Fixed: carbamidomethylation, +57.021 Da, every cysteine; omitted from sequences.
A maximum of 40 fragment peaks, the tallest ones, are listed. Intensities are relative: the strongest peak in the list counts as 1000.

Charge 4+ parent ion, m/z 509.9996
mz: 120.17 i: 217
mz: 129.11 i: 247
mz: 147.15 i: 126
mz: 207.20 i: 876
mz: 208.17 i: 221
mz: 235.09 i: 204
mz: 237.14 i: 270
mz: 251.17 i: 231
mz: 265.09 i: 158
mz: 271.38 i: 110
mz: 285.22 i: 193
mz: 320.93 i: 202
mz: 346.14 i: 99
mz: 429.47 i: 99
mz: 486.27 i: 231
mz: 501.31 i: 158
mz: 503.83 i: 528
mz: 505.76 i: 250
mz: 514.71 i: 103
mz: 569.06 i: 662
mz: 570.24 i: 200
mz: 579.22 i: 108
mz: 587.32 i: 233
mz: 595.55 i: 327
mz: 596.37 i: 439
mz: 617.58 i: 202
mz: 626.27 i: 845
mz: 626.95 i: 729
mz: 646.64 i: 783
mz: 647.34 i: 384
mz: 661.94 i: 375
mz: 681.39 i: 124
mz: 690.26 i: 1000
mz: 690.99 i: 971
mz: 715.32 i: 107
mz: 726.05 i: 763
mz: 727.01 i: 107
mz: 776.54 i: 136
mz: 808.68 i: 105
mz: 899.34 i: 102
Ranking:
  KLPFTAGAN(deam)GEQKDSDTEK: likely
  KLPFTAGANGEQ(deam)KDSDTEK: unlikely
The doubt is over which residue is modified.
Precursor neutral mass: 2035.969 Da
Annotated peaks for the leading candidate: y1 147.15, y5 579.22, y10^2+ 569.06, y11^2+ 626.27, y12^2+ 661.94, y13^2+ 690.26, y14^2+ 726.05, y15^2+ 776.54, b4 486.27, b5 587.32, b7 715.32, y1-18 129.11, y13-18^2+ 681.39, precursor-18^4+ 505.76, immonium F 120.17

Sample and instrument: Protease for the digest: trypsin. The fragmentation method was HCD. Fragments were measured at unit resolution, so match them within 0.5 m/z.